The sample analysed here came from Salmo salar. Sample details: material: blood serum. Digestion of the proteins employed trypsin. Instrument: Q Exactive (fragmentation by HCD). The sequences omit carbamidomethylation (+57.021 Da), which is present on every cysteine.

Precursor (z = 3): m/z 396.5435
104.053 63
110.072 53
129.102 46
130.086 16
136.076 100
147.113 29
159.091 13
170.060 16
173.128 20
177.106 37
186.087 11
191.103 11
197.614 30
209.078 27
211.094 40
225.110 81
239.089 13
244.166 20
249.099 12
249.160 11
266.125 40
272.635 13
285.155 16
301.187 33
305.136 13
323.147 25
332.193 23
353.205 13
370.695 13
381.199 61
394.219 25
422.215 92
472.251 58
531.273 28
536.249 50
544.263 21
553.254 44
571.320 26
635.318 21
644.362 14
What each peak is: 147.11 = y1 | 244.17 = y2 | 301.19 = y3 | 531.27 = y5 | 644.36 = y6 | 381.20 = b3 | 191.10 = b3(2+) | 544.26 = b4 | 272.64 = b4(2+) | 129.10 = y1-18 | 130.09 = y1-17 | 370.70 = b6-18(2+) | 353.21 = a3 | 110.07 = imm H | 136.08 = imm Y
Best candidate: RSHYITEGPK
Reliability: 99%
Elemental formula: C52H82N16O16; Monoisotopic mass: 1186.6095 Da; Share of listed intensity explained: 37%; Backbone bonds with an ion: 6 of 9; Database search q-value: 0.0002; From protein: Complement C3 (LOC106569365, A0A1S3LZ12); Precursor neutral mass: 1186.609 Da; Residues whose order the peaks leave open: R1-H3, T6-E7